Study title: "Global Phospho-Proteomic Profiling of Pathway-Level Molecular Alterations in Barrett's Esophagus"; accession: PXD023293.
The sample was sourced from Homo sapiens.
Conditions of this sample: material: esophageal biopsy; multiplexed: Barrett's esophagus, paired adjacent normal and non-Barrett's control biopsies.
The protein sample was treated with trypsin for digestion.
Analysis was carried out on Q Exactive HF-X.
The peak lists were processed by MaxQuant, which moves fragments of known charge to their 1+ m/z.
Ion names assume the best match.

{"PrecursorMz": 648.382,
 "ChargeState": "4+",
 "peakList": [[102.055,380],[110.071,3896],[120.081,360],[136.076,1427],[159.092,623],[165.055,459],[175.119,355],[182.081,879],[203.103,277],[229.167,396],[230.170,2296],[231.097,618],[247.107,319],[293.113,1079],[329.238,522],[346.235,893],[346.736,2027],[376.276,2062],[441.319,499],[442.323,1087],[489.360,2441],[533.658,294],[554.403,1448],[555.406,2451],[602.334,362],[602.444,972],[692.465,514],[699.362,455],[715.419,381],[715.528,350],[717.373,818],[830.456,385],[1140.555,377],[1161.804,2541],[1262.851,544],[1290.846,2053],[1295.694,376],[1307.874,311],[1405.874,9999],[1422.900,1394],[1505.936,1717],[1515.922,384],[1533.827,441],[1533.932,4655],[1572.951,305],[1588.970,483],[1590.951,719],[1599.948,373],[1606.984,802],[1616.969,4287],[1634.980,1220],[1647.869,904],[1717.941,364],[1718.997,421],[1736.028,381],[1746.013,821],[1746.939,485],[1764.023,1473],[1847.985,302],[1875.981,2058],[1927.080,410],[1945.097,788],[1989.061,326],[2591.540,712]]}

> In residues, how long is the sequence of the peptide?
It has 18 residues.

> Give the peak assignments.
| m/z | ion |
|---|---|
| 102.055 | immonium E |
| 230.170 | cleaved tag |
| 376.276 | y1 |
| 489.360 | y2 |
| 602.444 | y3 |
| 699.362 | b5-H2O |
| 715.528 | y4 |
| 717.373 | b5 |
| 830.456 | b6 |
| 1533.827 | b11 |
| 1647.869 | b12 |
| 1746.939 | b13 |
| 1847.985 | a14 |
| 1875.981 | b14 |
| 1989.061 | b15 |

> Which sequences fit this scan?
[TMT6plex]-QQGSSLSGSK[TMT6plex]DNVELILK[TMT6plex]
Match confidence: confident
Other candidates: none in contention

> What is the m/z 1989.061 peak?
The peak at m/z 1989.061 is b15: the first 15 residues (QQGSSLSGSKDNVEL), charge 1+.

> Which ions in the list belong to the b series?
b5, b6, b11, b12, b13, b14 and b15.